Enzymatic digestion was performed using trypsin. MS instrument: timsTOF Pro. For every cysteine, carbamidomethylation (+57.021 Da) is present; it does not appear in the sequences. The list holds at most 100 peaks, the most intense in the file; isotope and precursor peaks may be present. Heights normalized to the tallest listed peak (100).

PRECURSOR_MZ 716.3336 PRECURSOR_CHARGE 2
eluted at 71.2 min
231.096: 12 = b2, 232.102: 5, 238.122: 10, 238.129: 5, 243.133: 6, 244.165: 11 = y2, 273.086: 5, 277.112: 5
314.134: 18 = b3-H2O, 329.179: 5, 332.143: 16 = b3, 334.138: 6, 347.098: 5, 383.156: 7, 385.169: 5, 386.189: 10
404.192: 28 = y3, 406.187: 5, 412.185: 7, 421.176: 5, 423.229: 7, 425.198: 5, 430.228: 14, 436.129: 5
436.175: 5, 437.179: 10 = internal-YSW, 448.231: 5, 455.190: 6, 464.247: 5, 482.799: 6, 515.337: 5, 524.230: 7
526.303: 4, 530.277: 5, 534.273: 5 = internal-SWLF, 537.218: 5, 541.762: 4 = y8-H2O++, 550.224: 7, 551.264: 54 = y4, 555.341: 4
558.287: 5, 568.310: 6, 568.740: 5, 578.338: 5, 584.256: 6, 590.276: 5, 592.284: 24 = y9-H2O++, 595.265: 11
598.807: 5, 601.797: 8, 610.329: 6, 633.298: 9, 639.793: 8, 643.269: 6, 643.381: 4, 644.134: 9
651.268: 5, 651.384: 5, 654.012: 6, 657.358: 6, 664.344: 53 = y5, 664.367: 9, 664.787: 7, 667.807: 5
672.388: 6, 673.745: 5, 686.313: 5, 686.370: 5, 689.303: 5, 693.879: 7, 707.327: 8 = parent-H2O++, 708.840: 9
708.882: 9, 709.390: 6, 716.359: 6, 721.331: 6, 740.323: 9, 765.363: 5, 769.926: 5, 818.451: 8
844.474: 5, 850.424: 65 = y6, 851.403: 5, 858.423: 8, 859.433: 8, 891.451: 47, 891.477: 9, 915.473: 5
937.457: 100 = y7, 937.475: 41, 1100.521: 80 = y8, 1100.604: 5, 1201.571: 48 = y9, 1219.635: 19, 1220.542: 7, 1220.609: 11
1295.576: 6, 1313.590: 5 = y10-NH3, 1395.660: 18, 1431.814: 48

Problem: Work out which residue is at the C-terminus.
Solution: Lysine, symbol K.

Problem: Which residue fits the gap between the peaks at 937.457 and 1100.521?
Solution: The two peaks differ by 163.064; this matches tyrosine (Y), residue mass 163.063.

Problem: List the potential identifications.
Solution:
- TETYSWLFCPK | 99%

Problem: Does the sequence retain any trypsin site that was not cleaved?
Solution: Missed cleavages: none.